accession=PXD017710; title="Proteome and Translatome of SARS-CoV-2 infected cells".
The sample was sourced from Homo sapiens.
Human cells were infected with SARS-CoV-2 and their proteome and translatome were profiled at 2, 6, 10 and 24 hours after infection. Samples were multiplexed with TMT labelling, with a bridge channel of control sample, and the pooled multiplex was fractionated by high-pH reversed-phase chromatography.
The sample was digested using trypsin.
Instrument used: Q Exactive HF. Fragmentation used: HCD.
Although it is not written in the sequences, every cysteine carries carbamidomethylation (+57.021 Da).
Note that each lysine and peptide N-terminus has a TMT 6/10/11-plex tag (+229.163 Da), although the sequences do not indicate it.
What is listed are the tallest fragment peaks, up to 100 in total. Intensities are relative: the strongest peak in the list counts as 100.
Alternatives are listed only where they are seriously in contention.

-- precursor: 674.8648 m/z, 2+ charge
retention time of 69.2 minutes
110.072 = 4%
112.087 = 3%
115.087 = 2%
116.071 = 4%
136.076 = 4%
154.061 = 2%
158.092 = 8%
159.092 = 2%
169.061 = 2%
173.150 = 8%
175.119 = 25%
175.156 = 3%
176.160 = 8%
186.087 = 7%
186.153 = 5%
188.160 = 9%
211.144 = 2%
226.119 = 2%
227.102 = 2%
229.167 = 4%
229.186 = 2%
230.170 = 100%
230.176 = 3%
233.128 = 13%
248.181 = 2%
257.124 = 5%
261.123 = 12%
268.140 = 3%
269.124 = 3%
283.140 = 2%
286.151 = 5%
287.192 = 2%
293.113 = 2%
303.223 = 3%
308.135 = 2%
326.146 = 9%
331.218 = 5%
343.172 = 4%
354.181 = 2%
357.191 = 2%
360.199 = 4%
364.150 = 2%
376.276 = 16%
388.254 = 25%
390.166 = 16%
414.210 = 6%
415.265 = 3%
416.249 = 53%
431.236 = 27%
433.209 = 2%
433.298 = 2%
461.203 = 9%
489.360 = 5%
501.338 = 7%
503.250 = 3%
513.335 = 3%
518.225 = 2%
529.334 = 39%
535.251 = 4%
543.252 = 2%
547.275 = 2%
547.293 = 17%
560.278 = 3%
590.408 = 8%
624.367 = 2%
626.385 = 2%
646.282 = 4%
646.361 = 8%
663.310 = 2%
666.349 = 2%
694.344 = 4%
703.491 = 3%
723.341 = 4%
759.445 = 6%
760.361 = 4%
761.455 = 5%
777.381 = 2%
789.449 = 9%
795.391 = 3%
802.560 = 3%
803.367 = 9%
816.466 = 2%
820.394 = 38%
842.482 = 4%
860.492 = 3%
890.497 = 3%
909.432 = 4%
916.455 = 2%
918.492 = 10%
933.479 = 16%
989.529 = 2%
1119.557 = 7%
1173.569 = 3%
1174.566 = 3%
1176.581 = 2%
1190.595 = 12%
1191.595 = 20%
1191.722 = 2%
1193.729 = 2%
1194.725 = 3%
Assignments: 175.119: y1 +R, 360.199: y3 +GQ, 431.236: y4 +A, 560.278: y5 +E, 723.341: y6 +Y, 820.394: y7 +P, 933.479: y8 +L, 416.249: b1 +W, 529.334: b2 +L, 626.385: b3 +P, 789.449: b4 +Y, 918.492: b5 +E, 989.529: b6 +A, 158.092: y1-NH3, 286.151: y2-NH3, 343.172: y3-NH3, 414.210: y4-NH3, 543.252: y5-NH3, 803.367: y7-NH3, 916.455: y8-NH3, 388.254: a1, 501.338: a2, 761.455: a4, 890.497: a5, 666.349: p-NH3 2+, 186.087: internal GQ, 211.144: internal LP, 233.128: internal PY-CO, 257.124: internal AGQ, 261.123: internal PY, 293.113: internal YE, 364.150: internal YEA, 390.166: internal PYE, 461.203: internal PYEA, 503.250: internal LPYE, 518.225: internal PYEAG, 646.282: internal PYEAGQ, 112.087: immonium R-NH3, 136.076: immonium Y, 159.092: immonium W, 230.170: whole tag
Leading candidate: WLPYEAGQR
ID confidence: 0.99
Modifications: only the fixed ones
Cleavages seen: 7 of 8
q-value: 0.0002
Taxon: Homo sapiens
Order taken from the database: G7-Q8
Probably mixed in: EMGFTNMTEIQHK, 3+, precursor 675.35. Ions: 376.276: y1, 513.335: y2, 547.275: b3, 694.344: b4, 795.391: b5, 909.432: b6